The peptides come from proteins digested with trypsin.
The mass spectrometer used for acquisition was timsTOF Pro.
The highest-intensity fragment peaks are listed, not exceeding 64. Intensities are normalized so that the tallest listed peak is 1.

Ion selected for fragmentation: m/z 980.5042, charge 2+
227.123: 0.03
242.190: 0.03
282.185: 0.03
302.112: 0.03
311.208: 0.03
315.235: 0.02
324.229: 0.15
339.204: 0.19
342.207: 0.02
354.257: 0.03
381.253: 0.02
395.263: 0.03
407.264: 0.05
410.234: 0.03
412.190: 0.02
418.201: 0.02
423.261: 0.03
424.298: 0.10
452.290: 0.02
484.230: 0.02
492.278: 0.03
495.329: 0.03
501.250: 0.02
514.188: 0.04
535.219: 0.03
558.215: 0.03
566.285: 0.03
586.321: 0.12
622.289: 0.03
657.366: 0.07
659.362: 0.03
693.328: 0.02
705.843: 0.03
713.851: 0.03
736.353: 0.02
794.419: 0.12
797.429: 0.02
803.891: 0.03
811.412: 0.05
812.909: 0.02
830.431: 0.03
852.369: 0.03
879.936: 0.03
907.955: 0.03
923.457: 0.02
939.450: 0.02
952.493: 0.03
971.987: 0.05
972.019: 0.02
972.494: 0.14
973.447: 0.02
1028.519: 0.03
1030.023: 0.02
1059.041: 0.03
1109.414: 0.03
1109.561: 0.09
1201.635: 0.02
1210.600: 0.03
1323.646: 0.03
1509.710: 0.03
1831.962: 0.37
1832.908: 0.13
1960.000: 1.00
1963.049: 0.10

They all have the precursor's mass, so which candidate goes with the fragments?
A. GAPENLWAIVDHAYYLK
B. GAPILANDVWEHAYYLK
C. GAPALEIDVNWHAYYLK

B.

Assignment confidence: secure, 99%
What each peak is: parent+ 1960.00, y15+ 1831.96, b4+ 339.20, PIL internal 324.23, y4+ 586.32, y6+ 794.42, y8+ 1109.56, y5+ 657.37, parent-NH3++ 971.99, y13++ 811.41, y15-NH3++ 907.96, a4+ 311.21, y10+ 1323.65, API internal 282.19, y3+ 423.26, y2-H2O+ 242.19, y7+ 923.46, b5+ 452.29